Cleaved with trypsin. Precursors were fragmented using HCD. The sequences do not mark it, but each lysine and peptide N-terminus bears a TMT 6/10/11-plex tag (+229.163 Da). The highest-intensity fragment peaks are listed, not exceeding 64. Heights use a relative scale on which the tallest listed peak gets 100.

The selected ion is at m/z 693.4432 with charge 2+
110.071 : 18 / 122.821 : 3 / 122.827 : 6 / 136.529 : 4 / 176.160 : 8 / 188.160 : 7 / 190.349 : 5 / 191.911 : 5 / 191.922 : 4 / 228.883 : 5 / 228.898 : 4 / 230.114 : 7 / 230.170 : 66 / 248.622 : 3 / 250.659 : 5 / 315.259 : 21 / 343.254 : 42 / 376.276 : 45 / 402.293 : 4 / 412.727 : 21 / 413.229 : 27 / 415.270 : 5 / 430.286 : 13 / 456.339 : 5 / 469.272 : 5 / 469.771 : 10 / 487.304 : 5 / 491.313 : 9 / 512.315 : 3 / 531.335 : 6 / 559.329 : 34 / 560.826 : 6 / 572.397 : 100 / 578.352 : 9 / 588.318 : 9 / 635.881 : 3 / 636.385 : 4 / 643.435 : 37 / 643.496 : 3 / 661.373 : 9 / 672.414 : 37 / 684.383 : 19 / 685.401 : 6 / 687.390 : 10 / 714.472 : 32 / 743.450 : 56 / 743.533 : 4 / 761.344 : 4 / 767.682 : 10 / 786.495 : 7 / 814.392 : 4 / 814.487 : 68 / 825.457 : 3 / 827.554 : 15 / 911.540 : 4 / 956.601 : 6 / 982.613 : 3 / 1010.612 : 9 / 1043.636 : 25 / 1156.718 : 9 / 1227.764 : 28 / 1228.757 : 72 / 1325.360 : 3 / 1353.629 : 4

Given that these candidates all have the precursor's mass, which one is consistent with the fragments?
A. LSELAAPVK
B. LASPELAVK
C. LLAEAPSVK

Option A.

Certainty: confident, 99%
Marked peaks: {"230.17": "cleaved tag", "315.26": "a1", "343.25": "b1", "376.28": "y1", "402.29": "a2", "430.29": "b2", "531.34": "a3", "559.33": "b3", "572.40": "y3", "643.44": "y4", "672.41": "b4", "714.47": "y5", "743.45": "b5", "786.50": "a6", "814.49": "b6", "827.55": "y6", "911.54": "b7", "956.60": "y7", "982.61": "a8", "1010.61": "b8", "1043.64": "y8"}